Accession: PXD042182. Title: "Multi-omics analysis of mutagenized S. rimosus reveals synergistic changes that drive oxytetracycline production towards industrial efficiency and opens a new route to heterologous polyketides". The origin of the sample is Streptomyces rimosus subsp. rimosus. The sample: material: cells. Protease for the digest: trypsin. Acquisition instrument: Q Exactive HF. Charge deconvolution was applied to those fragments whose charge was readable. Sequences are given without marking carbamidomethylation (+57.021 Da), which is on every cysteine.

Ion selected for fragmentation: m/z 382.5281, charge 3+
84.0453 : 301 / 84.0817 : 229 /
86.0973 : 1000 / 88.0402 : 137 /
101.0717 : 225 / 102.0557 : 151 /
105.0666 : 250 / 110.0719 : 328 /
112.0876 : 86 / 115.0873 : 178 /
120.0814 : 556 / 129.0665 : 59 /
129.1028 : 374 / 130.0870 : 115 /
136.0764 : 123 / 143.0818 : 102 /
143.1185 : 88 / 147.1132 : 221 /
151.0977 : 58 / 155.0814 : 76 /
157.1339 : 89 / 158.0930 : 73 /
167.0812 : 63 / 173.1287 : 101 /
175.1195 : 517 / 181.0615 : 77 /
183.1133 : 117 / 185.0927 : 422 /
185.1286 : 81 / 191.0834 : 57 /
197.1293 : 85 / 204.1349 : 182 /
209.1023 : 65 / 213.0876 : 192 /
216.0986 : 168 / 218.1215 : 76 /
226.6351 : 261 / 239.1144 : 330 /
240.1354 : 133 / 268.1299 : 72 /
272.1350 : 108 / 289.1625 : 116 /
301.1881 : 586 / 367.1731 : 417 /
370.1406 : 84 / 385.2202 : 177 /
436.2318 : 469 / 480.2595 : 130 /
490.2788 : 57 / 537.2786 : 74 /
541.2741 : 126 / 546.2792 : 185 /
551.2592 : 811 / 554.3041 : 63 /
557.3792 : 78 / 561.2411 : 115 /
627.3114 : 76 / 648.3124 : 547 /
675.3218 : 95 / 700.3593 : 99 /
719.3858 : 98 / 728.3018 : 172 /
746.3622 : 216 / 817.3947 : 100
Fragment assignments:
| m/z | ion |
|---|---|
| 175.1195 | y1 |
| 546.2792 | y4 |
| 675.3218 | y5 |
| 746.3622 | y6 |
| 817.3947 | y7 |
| 216.0986 | b2 |
| 158.0930 | y1-NH3 |
| 301.1881 | a3 |
| 84.0453 | imm. E-H2O |
| 86.0973 | imm. L/I |
| 101.0717 | imm. Q |
| 102.0557 | imm. E |
| 110.0719 | imm. H |
| 112.0876 | imm. R-NH3 |
| 136.0764 | imm. Y |
Putative peptide: SQIAAEYAHR
ID confidence: near certain, 99%
Other contenders: n/a
Modifications: none; Molecular formula: C49H76N16O16; Calculated mass: 1144.5625 Da; Precursor error: -0.0 ppm; Matched intensity: 32%; Source protein: NB-ARC domain protein (SRIMR7_12925, A0ABY3YYC4)